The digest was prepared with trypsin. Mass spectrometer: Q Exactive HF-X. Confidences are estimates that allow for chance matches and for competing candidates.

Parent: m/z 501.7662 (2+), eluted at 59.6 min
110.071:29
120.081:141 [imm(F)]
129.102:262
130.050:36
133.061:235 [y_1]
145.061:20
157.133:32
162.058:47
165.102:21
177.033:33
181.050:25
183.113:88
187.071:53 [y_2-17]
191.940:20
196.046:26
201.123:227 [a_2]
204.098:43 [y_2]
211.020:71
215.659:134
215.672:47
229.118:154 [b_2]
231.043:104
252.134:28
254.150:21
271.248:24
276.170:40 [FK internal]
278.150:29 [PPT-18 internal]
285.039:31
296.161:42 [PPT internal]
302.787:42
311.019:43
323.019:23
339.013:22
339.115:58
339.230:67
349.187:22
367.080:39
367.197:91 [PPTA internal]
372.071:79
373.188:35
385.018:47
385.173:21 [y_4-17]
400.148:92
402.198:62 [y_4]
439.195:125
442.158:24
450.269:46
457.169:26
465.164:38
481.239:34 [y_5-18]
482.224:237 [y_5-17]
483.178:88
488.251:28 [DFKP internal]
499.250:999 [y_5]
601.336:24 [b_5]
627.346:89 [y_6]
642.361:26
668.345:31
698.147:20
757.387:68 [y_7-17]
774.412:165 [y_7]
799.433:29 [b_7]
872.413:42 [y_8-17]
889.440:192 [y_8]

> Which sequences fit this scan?
IDFKPPTAN
Chance of being right: 0.99

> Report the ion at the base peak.
The ion observed at m/z 499.250 is y_5. It represents the last 5 residues (PPTAN), charge 1+.

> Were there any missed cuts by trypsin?
Missed sites: 0.

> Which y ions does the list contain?
y1, y2, y4, y5, y6, y7 and y8.

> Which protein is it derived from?
Large ribosomal subunit protein uL1c (RPL1, Q9LY66), residues 338 to 346 (not unique: other genes encoding it, 2).